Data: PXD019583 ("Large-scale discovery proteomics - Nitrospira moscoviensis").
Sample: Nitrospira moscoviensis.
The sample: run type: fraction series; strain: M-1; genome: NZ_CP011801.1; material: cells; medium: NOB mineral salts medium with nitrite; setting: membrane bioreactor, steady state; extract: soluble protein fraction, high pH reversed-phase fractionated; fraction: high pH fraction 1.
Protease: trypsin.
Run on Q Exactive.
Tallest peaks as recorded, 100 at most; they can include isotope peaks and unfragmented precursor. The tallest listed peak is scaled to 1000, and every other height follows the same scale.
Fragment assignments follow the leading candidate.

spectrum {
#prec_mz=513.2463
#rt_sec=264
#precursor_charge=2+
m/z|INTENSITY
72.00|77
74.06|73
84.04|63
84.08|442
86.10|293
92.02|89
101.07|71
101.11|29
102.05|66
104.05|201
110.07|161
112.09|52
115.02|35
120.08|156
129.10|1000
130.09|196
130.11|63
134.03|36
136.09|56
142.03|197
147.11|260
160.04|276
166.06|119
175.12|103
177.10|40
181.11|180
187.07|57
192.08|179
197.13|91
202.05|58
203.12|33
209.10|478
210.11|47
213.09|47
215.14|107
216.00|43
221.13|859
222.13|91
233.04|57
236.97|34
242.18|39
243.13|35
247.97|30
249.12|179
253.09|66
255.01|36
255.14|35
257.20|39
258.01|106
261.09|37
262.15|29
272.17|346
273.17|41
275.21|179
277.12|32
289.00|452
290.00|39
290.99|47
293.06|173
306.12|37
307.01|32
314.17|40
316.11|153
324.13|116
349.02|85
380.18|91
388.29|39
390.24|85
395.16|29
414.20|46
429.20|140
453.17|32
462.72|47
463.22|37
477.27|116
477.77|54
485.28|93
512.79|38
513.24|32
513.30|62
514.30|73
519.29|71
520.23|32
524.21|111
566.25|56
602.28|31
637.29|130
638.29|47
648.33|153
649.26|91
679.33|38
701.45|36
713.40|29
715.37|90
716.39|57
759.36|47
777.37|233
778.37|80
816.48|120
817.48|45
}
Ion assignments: 147.11 -> y1, 390.24 -> y3, 519.29 -> y4, 648.33 -> y5, 777.37 -> y6, 462.72 -> y7++, 249.12 -> b2, 129.10 -> y1-H2O, 130.09 -> y1-NH3, 759.36 -> y6-H2O, 380.18 -> y6-H2O++, 74.06 -> a1, 221.13 -> a2, 513.24 -> parent++, 84.04 -> Imm-E-H2O, 84.08 -> Imm-K-NH3, 101.11 -> Imm-K, 102.05 -> Imm-E, 112.09 -> Imm-R-NH3, 120.08 -> Imm-F, 130.11 -> y1-H2O iso1, 222.13 -> a2 iso1, 463.22 -> y7++ iso1, 778.37 -> y6 iso1
Best match: TFEEESRK
Match confidence: 0.99
Modified residues: none
Theoretical neutral mass: 1024.4825 Da
Error: -4.4 ppm
Share of listed intensity explained: 39%
Species: Nitrospira moscoviensis
Another precursor seems to contribute: AHDAELIKK (2+, m/z 512.79): 209.10 -> b2, 275.21 -> y2, 324.13 -> b3, 388.29 -> y3, 395.16 -> b4, 524.21 -> b5, 637.29 -> b6, 701.45 -> y6, 816.48 -> y7